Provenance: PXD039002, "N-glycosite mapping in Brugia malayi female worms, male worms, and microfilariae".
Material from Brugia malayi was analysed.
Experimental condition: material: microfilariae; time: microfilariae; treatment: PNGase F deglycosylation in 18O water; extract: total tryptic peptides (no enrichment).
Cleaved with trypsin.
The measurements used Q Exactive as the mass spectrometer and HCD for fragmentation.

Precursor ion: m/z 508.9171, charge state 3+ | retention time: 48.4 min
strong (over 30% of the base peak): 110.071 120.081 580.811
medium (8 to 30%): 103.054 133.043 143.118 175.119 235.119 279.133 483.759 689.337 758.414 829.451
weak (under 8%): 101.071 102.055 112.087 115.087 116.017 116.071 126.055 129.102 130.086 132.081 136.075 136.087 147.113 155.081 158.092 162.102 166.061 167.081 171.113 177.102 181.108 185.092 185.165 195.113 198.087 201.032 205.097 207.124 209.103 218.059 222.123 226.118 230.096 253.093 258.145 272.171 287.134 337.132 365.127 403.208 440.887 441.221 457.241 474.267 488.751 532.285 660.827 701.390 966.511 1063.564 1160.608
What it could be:
1. FGC(cam)PPHAGGGIGLER [very strong, 99%]
Chemical formula: C66H101N21O19S
Monoisotopic mass: 1523.7303 Da
Mass error: -0.6 ppm
Bond coverage: 10 of 14
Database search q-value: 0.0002
Protein: Aspartate--tRNA ligase, cytoplasmic (bma-dars-1, A0A0H5SBN9)
Protein positions: 495-509
Precursor neutral mass: 1523.729 Da
Peak labels: 175.119 is y(1)+ | 474.267 is y(4)+ | 701.390 is y(7)+ | 758.414 is y(8)+ | 829.451 is y(9)+ | 966.511 is y(10)+ | 483.759 is y(10)++ | 1063.564 is y(11)+ | 532.285 is y(11)++ | 1160.608 is y(12)+ | 580.811 is y(12)++ | 660.827 is y(13)++ | 440.887 is y(13)+++ | 689.337 is y(14)++ | 205.097 is b(2)+ | 365.127 is b(3)+ | 158.092 is y(1)-NH3+ | 287.134 is y(2)-NH3+ | 457.241 is y(4)-NH3+ | 177.102 is a(2)+ | 337.132 is a(3)+ | 143.118 is internal GI-CO | 171.113 is internal GI | 181.108 is internal HA-CO | 195.113 is internal PP | 207.124 is internal PH-CO | 209.103 is internal HA | 218.059 is internal GC(cam) | 235.119 is internal PH | 403.208 is internal PPHA | 102.055 is E immonium | 110.071 is H immonium | 112.087 is R-NH3 immonium | 120.081 is F immonium | 133.043 is C(cam) immonium | 441.221 is y(13)+++ isotope